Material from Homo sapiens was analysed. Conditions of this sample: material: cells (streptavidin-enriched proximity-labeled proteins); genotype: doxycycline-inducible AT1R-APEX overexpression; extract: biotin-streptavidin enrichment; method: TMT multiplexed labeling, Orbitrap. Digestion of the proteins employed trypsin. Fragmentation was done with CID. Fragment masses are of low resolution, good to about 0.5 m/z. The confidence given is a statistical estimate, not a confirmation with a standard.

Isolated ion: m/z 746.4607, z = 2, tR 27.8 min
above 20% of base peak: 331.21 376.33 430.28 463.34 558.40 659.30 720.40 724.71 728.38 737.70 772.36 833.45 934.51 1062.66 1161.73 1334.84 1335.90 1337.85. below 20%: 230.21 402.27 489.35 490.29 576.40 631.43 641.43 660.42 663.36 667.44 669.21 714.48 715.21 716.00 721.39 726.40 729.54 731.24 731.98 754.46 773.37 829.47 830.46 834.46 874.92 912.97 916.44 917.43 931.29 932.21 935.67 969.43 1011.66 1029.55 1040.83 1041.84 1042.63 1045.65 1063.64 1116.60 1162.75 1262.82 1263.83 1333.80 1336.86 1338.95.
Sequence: [TMT6plex]-TVQTLGSLSK[TMT6plex]
Certainty: secure
PTMs: a TMT 6/10/11-plex tag on the N-terminus and a TMT 6/10/11-plex tag on K10
Molecular formula: C60[13C]8H120N14[15N]2O20
Monoisotopic mass: 1490.9074 Da
Bonds covered: 9 of 9
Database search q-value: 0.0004
From protein: Ras GTPase-activating protein 3 (RASA3, Q14644)
Organism: Homo sapiens
Interpreted peaks:
- y1+, 376.33
- y2+, 463.34
- y3+, 576.40
- y4+, 663.36
- y5+, 720.40
- y6+, 833.45
- y7+, 934.51
- y8+, 1062.66
- y9+, 1161.73
- b1+, 331.21
- b2+, 430.28
- b3+, 558.40
- b4+, 659.30
- b5+, 772.36
- b6+, 829.47
- b7+, 916.44
- b8+, 1029.55
- b9+, 1116.60
- y8-NH3+, 1045.65
- b4-H2O+, 641.43
- b5-H2O+, 754.46
- b8-H2O+, 1011.66
- a2+, 402.27
- a4+, 631.43
- precursor-H2O++, 737.70
- b4+ iso1, 660.42
- y5+ iso1, 721.39
- b5+ iso1, 773.37
- b6+ iso1, 830.46
- y6+ iso1, 834.46
- b7+ iso1, 917.43
- y7+ iso1, 935.67
- y8+ iso1, 1063.64
- y9+ iso1, 1162.75